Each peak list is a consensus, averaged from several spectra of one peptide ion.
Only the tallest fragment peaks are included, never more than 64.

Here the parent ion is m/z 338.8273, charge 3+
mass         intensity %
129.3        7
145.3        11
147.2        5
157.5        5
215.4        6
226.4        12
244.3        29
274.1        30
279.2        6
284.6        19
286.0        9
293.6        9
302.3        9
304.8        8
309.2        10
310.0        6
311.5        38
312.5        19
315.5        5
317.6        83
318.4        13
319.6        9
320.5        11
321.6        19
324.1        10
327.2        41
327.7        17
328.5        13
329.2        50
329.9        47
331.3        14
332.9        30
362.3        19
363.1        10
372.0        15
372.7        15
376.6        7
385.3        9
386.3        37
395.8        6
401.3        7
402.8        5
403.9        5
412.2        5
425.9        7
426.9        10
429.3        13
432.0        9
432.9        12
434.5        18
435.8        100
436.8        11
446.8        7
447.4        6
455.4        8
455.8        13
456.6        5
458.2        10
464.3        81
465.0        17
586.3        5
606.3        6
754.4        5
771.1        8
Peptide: SGM(ox)HQDVPK
How sure: confident
Also possible: n/a
PTMs: oxidation on M3
Molecular formula: C41H67N13O15S
Matched intensity: 36%
Cleavages seen: 7 of 8
Taxon: Escherichia coli
Order not shown by the fragments: D6-V7
Fragment ions: 435.8 (y7++), 464.3 (y8++), 386.3 (b7++), 274.1 (b3-H2O), 332.9 (p-H2O+++), 244.3 (y2), 362.3 (y6++), 327.7 (b6-H2O++), 429.3 (b4), 458.2 (y4), 293.6 (y5++), 215.4 (b4++), 279.2 (b5++), 586.3 (y5), 147.2 (y1)

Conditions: Sample organism: Escherichia coli. How were the ions fragmented? By CID. Expect fragment mass errors of up to 0.5 m/z.